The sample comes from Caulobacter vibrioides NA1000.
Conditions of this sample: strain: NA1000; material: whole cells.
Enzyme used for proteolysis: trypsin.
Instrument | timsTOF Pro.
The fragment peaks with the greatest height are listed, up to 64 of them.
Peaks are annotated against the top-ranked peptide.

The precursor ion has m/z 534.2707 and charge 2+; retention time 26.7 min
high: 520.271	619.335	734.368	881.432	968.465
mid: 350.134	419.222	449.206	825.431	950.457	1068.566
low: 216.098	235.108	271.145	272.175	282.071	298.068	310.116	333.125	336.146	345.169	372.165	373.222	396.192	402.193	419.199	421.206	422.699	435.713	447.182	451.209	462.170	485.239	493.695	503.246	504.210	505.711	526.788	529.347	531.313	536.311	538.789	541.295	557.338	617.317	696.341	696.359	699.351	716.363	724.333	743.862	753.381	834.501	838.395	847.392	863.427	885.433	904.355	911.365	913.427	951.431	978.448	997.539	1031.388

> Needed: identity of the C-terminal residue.
Lysine [K].

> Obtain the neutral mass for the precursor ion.
By the relation M = (m/z − 1.00728) × 2, M is 1066.527 Da.

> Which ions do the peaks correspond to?
419.222: y4, 520.271: y5, 619.335: y6, 734.368: y7, 881.432: y8, 968.465: y9, 449.206: b4, 402.193: y4-NH3, 503.246: y5-NH3, 716.363: y7-H2O, 863.427: y8-H2O, 950.457: y9-H2O, 951.431: y9-NH3, 847.392: b8-NH3, 421.206: a4, 216.098: TN internal, 235.108: SF internal, 350.134: SFD internal

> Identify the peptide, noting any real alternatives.
VSFDVTNTGK
Conf.: 0.99

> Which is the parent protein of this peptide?
Beta-glucosidase (CCNA_01832, A0A0H3C8A9), residues 663 to 672.

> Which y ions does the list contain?
y4, y5, y6, y7, y8 and y9.

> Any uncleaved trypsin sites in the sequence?
None were missed.